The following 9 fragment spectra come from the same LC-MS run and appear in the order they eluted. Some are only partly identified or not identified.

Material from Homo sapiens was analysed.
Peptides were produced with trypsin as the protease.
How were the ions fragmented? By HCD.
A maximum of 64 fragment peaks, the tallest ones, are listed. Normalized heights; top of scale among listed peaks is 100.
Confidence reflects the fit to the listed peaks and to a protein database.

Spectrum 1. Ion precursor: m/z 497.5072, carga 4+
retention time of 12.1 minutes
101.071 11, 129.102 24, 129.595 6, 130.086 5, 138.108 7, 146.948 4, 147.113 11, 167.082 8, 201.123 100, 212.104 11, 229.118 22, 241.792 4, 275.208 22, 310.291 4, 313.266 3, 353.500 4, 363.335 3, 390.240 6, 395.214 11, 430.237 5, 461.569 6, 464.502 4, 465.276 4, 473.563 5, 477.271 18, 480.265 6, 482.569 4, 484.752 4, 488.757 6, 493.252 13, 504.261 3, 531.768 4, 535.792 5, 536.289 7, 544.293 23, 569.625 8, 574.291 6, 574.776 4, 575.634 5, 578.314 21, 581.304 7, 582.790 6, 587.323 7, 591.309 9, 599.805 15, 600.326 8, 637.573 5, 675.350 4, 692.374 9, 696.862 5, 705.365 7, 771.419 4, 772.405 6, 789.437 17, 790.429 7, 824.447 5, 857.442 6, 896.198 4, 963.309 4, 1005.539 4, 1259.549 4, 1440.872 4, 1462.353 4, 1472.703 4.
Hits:
* DLEDKKVNQQPNTSDKK | 90%
Precursor neutral mass: 1986.000 Da
Ion assignments: 101.071 -> imm(Q); 129.102 -> y1-18; 129.595 -> y2-17^2; 130.086 -> y1-17; 138.108 -> y2^2; 147.113 -> y1; 201.123 -> a2; 212.104 -> int(PN); 229.118 -> b2; 275.208 -> y2; 390.240 -> y3; 395.214 -> y7^2; 477.271 -> y4; 493.252 -> prec-17^4; 504.261 -> b13^3; 578.314 -> y5; 599.805 -> b10^2; 705.365 -> b12^2

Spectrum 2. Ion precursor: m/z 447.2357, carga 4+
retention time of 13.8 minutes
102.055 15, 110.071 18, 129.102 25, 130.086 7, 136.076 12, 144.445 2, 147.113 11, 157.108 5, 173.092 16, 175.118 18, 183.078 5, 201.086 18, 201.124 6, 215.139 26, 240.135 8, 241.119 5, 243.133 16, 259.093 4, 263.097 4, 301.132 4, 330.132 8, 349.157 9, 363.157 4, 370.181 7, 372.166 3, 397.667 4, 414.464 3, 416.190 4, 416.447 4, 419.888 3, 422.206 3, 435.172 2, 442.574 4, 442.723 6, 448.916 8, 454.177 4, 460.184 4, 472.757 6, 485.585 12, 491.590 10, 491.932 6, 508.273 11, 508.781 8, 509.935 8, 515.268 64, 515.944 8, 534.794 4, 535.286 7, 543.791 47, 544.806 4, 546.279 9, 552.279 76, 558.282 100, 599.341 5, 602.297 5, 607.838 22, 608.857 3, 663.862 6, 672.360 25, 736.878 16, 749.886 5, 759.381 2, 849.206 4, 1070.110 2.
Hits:
* IEAEEKAAAQERERR | 99%
Precursor neutral mass: 1784.914 Da
Ion assignments: 102.055 -> imm(E); 157.108 -> y1-18; 173.092 -> int(EA-28); 175.118 -> y1; 183.078 -> int(EA-18); 201.086 -> int(EA); 215.139 -> a2; 243.133 -> b2; 259.093 -> int(EE); 472.757 -> y7^2; 491.590 -> y12^3; 508.273 -> y8^2; 515.268 -> y13^3; 543.791 -> y9^2; 558.282 -> y14^3; 599.341 -> y4-17; 607.838 -> y10^2; 672.360 -> y11^2; 736.878 -> y12^2

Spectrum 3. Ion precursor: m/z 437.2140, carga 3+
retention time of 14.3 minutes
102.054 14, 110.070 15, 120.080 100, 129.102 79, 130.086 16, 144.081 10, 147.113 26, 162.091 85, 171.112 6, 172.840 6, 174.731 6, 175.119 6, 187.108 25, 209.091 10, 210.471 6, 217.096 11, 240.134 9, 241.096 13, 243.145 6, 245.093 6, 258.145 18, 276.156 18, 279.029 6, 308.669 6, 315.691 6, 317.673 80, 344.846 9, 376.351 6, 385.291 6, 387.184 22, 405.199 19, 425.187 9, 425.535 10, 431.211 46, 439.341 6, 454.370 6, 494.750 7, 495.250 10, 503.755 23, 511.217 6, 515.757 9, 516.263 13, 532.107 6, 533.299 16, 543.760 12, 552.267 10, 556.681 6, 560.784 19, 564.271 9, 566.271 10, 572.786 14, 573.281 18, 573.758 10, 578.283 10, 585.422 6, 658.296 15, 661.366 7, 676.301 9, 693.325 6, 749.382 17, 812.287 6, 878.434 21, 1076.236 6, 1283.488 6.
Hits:
* (ac)-FNKEDTKEEK | 99%
Precursor neutral mass: 1308.620 Da
Ion assignments: 102.054 -> imm(E); 120.080 -> imm(F); 129.102 -> y1-18; 130.086 -> y1-17; 147.113 -> y1; 162.091 -> a1; 243.145 -> int(NK); 258.145 -> y2-18; 276.156 -> y2; 308.669 -> y5-18^2; 317.673 -> y5^2; 387.184 -> y3-18; 405.199 -> y3; 431.211 -> prec-18^3; 494.750 -> y8-18^2; 495.250 -> y8-17^2; 503.755 -> y8^2; 516.263 -> y4-17; 533.299 -> y4; 552.267 -> y9-17^2; 560.784 -> y9^2; 573.758 -> b9-17^2; 658.296 -> b5-18; 676.301 -> b5; 749.382 -> y6

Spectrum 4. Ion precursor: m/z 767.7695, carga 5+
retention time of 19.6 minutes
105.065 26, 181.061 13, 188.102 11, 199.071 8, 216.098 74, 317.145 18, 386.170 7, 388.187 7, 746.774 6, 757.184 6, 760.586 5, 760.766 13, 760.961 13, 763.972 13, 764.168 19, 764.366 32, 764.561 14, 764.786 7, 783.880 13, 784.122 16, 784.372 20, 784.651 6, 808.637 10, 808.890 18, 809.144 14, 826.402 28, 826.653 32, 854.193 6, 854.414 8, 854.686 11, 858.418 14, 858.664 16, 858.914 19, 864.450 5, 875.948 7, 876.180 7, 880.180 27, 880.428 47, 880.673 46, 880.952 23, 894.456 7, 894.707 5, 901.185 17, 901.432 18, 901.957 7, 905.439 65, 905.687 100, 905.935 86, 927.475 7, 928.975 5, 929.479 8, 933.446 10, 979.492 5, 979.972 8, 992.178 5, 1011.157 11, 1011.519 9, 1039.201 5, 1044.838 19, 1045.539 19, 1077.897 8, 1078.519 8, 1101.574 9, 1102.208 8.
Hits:
* SQTSQAVTGGHTQIQAGSHTETVEQDRSQTVSHGGAR via the M+1 peak | 60%
Precursor neutral mass: 3833.811 Da (M+1 peak)
Ion assignments: 188.102 -> a2; 199.071 -> b2-17; 216.098 -> b2; 317.145 -> b3; 386.170 -> b4-18; 763.972 -> prec-18^5; 764.168 -> prec-17^5; 764.366 -> y14^2; 894.456 -> y9-18; 1011.157 -> y29^3; 1044.838 -> y30^3

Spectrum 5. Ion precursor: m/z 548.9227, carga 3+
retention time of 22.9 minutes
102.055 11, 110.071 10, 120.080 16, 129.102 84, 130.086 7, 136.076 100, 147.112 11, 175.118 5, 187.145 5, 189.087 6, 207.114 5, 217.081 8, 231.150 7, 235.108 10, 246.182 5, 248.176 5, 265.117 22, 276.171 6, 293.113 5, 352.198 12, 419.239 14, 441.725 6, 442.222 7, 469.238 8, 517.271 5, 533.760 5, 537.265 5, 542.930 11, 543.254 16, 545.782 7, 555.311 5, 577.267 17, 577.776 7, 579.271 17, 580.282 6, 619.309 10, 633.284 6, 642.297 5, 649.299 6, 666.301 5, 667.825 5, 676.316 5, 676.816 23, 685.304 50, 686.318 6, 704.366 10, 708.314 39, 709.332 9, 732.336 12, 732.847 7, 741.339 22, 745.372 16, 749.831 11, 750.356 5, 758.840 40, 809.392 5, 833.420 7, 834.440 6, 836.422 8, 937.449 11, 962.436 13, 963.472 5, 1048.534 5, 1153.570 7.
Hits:
* KFSESETKEC(cam)PFR | 90%
Precursor neutral mass: 1643.746 Da
Ion assignments: 102.055 -> imm(E); 120.080 -> imm(F); 175.118 -> y1; 248.176 -> a2; 276.171 -> b2; 419.239 -> y3; 469.238 -> b8^2; 533.760 -> b9^2; 542.930 -> prec-18^3; 543.254 -> prec-17^3; 577.267 -> y9^2; 579.271 -> b5; 633.284 -> y10-17^2; 685.304 -> y11^2; 708.314 -> b6; 749.831 -> y12-18^2; 758.840 -> y12^2; 836.422 -> y6; 937.449 -> b8

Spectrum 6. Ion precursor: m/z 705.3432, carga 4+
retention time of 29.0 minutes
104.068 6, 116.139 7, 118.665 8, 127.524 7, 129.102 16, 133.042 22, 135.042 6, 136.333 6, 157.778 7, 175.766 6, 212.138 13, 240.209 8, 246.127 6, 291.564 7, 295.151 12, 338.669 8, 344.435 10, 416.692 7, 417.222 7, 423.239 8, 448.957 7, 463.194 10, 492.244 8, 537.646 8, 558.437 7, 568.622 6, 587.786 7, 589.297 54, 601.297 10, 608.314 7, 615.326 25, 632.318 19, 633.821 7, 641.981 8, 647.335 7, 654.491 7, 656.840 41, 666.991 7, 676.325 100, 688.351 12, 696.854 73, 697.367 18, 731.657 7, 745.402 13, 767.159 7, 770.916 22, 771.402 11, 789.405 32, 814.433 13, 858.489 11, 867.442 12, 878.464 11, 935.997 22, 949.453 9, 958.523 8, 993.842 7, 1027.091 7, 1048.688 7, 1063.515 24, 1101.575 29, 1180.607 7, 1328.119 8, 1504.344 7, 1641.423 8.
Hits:
* ADTNKAQKEDIVLNSQNC(cam)ISPSETR | 90%
Precursor neutral mass: 2817.344 Da
Ion assignments: 133.042 -> imm(C(cam)); 295.151 -> y5^2; 338.669 -> y6^2; 492.244 -> y4; 589.297 -> y5; 601.297 -> b6; 676.325 -> y6; 770.916 -> b14^2; 771.402 -> y7-18; 789.405 -> y7; 814.433 -> b15^2; 878.464 -> b16^2; 949.453 -> y8; 1063.515 -> b19-17^2

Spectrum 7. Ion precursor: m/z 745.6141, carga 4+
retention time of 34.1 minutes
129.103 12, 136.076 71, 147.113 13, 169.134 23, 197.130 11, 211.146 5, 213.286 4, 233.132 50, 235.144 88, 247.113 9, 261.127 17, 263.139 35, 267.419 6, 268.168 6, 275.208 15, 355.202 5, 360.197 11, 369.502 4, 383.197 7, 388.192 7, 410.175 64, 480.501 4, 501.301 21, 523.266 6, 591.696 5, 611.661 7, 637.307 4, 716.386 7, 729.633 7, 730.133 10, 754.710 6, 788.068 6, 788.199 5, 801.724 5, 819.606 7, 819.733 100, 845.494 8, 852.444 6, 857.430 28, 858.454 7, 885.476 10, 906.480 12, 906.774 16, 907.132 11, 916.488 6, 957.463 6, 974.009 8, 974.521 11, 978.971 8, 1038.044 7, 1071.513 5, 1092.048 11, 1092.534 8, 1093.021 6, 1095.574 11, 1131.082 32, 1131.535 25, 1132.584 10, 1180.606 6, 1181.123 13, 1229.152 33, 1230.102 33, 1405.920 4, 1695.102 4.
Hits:
* YVM(ox)LPVADQDQC(cam)IRHYEGSTVPEKK | 90%
Precursor neutral mass: 2978.427 Da
Ion assignments: 129.103 -> y1-18; 136.076 -> imm(Y); 147.113 -> y1; 169.134 -> int(PV-28); 197.130 -> int(PV); 211.146 -> int(LP); 233.132 -> int(M(ox)L-28); 235.144 -> a2; 247.113 -> int(VM(ox)); 261.127 -> int(M(ox)L); 263.139 -> b2; 268.168 -> int(PVA); 275.208 -> y2; 360.197 -> int(VM(ox)L); 383.197 -> int(PVAD); 410.175 -> b3; 501.301 -> y4; 523.266 -> b4; 819.733 -> y21^3; 857.430 -> y22^3; 974.521 -> y9

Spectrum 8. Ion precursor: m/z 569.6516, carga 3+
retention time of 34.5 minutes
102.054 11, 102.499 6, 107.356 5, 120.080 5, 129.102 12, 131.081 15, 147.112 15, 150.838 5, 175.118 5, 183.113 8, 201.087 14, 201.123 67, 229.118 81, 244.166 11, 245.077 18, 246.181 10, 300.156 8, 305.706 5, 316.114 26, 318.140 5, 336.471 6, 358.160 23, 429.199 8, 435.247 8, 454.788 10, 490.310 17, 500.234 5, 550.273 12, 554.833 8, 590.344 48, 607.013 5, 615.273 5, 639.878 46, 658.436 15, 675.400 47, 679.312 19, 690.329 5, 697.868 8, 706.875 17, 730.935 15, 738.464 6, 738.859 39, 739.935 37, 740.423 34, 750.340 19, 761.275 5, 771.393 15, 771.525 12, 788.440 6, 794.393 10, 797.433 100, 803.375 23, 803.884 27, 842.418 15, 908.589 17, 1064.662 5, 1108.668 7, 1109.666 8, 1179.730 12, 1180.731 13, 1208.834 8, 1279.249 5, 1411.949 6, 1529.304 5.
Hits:
* LDEAVAEAHLGKLNVK | 99%
Precursor neutral mass: 1705.933 Da
Ion assignments: 102.054 -> imm(E); 129.102 -> y1-18; 147.112 -> y1; 201.087 -> int(EA); 201.123 -> a2; 229.118 -> b2; 245.077 -> int(DE); 246.181 -> y2; 300.156 -> int(EAV); 316.114 -> int(DEA); 358.160 -> b3; 429.199 -> b4; 454.788 -> y8^2; 490.310 -> y9^2; 554.833 -> y10^2; 590.344 -> y11^2; 639.878 -> y12^2; 658.436 -> y6; 675.400 -> y13^2; 788.440 -> y15-18^2; 797.433 -> y15^2; 1108.668 -> y10; 1109.666 -> y10+i

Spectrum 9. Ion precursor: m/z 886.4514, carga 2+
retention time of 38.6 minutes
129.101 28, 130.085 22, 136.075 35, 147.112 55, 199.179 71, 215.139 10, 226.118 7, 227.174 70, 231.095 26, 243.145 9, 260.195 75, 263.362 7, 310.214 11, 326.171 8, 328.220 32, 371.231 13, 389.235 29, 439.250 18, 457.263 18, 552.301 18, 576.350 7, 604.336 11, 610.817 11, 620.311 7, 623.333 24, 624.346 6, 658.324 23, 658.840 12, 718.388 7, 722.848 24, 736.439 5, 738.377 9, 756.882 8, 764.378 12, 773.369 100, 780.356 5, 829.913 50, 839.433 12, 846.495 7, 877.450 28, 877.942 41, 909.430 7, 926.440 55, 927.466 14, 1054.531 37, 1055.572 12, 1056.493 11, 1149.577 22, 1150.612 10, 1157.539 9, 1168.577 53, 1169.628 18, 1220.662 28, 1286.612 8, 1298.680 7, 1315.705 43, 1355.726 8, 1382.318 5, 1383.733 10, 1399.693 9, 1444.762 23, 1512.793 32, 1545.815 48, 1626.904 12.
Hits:
* LLTEFNKSTDAYELK | 90%
Precursor neutral mass: 1770.888 Da
Ion assignments: 129.101 -> y1-18; 130.085 -> y1-17; 136.075 -> imm(Y); 147.112 -> y1; 199.179 -> a2; 215.139 -> int(LT); 227.174 -> b2; 231.095 -> int(TE); 243.145 -> int(NK); 260.195 -> y2; 310.214 -> b3-18; 328.220 -> b3; 371.231 -> y3-18; 389.235 -> y3; 439.250 -> b4-18; 457.263 -> b4; 552.301 -> y4; 604.336 -> b5; 610.817 -> b11^2; 623.333 -> y5; 658.324 -> y11^2; 722.848 -> y12^2; 764.378 -> y13-18^2; 773.369 -> y13^2; 829.913 -> y14^2; 877.450 -> prec-18^2; 877.942 -> prec-17^2; 926.440 -> y8; 1054.531 -> y9; 1149.577 -> b10; 1168.577 -> y10